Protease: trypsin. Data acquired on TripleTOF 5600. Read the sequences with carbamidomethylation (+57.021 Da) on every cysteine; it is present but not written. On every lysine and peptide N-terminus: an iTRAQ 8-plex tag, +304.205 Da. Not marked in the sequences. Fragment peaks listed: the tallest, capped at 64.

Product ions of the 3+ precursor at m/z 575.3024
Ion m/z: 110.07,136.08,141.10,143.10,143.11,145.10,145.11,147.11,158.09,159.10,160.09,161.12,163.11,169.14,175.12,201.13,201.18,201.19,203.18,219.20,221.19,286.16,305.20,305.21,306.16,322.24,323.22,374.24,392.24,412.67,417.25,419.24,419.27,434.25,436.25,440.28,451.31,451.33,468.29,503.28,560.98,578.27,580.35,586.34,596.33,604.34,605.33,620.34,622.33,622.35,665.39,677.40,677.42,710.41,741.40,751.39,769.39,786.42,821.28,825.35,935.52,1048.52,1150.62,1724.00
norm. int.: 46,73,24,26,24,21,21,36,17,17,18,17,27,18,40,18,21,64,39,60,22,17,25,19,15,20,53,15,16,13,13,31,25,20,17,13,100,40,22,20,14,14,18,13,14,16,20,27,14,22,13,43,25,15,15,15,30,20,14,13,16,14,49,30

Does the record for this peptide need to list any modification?
The answer is no.

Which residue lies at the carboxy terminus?
Lysine, i.e. K.

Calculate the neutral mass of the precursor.
(m/z − 1.00728) × 3 = 1722.885 Da.

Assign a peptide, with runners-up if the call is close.
ESTFYDPEK
Confidence: secure

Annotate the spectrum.
451.31,y1
580.35,y2
677.40,y3
434.25,b1
622.33,b3
769.39,b4
503.28,b2-H2O
751.39,b4-H2O
741.40,a4
136.08,imm. Y
305.21,intact tag

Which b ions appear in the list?
b1, b3 and b4.

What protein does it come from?
Clathrin heavy chain (Ahy_B10g103140, A0A444X3L0), residues 765 to 773.

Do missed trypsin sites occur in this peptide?
None.